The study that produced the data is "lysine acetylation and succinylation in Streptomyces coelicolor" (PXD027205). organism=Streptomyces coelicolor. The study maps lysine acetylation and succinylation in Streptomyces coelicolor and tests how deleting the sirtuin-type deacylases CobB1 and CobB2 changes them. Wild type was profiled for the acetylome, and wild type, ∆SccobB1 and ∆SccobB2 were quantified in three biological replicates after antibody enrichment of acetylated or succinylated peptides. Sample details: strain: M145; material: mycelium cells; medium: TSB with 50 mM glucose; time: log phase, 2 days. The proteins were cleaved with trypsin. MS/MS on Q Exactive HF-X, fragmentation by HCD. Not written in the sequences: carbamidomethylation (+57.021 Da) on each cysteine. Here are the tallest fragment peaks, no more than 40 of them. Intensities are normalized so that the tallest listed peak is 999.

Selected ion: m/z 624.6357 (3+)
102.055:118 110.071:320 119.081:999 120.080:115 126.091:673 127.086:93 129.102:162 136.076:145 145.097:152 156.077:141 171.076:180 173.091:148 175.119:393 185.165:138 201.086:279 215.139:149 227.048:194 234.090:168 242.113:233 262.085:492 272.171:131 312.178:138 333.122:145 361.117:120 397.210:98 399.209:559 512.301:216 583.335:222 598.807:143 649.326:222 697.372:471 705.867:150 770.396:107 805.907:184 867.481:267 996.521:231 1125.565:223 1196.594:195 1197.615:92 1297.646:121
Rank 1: TCAELTAEEK[Acetyl]NAISHR
Chance of being right: 99%
Not ruled out: none
Elemental formula: C76H126N24O29S | Precursor error: +0.5 ppm | Explained intensity: 69% | Cleavages seen: 13 of 15 | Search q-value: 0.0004 | Precursor neutral mass: 1870.885 Da
Explained peaks: 126.091 = imm. K(ac)-17, 399.209 = y(3), 262.085 = b(2), 697.372 = y(6), 175.119 = y(1), 110.071 = imm. H, 201.086 = internal AE, 867.481 = y(7), 996.521 = y(8), 1125.565 = y(9), 583.335 = y(5), 649.326 = y(11)(2+), 1196.594 = y(10), 805.907 = y(14)(2+), 234.090 = a(2), 145.097 = internal TA-28, 705.867 = y(12)(2+), 215.139 = internal LT, 173.091 = internal TA, 333.122 = b(3), 598.807 = y(10)(2+), 312.178 = y(2), 1297.646 = y(11), 361.117 = internal CAE, 102.055 = imm. E, 770.396 = y(13)(2+)